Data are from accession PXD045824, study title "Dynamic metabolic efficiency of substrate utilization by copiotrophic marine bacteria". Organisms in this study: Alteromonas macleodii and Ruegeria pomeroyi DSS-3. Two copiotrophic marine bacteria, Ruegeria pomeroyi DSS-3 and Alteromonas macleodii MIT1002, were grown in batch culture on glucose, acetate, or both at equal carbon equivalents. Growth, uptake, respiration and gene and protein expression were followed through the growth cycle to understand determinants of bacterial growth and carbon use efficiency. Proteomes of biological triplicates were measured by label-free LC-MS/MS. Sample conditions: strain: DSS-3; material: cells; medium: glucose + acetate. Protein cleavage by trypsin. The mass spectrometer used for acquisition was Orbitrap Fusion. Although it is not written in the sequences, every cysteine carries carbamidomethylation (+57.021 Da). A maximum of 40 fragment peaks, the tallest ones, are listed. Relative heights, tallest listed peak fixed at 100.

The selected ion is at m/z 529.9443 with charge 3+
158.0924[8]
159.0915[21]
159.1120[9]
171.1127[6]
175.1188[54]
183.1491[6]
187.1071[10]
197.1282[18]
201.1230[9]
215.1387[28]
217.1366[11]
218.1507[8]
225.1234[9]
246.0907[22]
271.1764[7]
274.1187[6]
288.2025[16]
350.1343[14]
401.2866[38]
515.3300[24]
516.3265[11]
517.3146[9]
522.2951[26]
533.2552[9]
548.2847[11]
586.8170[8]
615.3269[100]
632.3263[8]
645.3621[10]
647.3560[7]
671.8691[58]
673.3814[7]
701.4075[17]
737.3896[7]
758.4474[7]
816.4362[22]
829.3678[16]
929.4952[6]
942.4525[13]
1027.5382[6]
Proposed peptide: GGMLGEERLEDLLR (99%)
Chemical formula: C66H114N20O23S
Calculated monoisotopic mass: 1586.8086 Da
Mass error: +1.5 ppm
Intensity explained: 54%
Cleavages seen: 10 of 13
From protein: Glycosyltransferase 61 catalytic domain-containing protein (SPO3864, Q5LLQ7)
Location: 213-226
Precursor neutral mass: 1586.811 Da
Annotation: 158.0924 -> y1-NH3 | 171.1127 -> int. LG | 175.1188 -> y1 | 246.0907 -> b3 | 271.1764 -> y2-NH3 | 288.2025 -> y2 | 401.2866 -> y3 | 522.2951 -> y8^2 | 586.8170 -> y9^2 | 615.3269 -> y10^2 | 645.3621 -> y5 | 671.8691 -> y11^2 | 737.3896 -> y12^2 | 758.4474 -> y6